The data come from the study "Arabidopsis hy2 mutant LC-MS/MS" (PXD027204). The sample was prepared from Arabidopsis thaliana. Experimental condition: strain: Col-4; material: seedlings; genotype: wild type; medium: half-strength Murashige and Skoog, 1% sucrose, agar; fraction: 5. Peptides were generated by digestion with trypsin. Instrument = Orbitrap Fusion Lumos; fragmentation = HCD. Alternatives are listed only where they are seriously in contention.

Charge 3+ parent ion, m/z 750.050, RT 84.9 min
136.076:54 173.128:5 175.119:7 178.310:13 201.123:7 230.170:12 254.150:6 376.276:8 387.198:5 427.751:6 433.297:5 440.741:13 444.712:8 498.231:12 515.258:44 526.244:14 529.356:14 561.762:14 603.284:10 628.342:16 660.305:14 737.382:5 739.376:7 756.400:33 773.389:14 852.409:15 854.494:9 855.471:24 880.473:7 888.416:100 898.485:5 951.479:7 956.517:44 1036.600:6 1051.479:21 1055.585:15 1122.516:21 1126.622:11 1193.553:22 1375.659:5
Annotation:
- y1 +R, 175.119
- y5, 515.258
- y6 +L, 628.342
- y7 +Q, 756.400
- y8 +V, 855.471
- y9 +T, 956.517
- y10 +V, 1055.585
- y11 +A, 1126.622
- b3 +[TMT6plex]-EED, 603.284
- b4 +G, 660.305
- b5 +I, 773.389
- b6 +D, 888.416
- b7 +Y, 1051.479
- b8 +A, 1122.516
- b9 +A, 1193.553
- y5-NH3, 498.231
- y7-NH3, 739.376
- b11-H2O, 1375.659
- int. VT-CO, 173.128
- int. VT, 201.123
- imm(Y), 136.076
- cleaved tag, 230.170
Match: [TMT6plex]-EEDGIDYAAVTVQLPGGER
ID confidence: near certain, 99%
PTMs: a TMT 6/10/11-plex tag on the N-terminus
Chemical formula: C94[13C]4H155N24[15N]O35
Explained intensity: 76%
Measured neutral mass: 2247.128 Da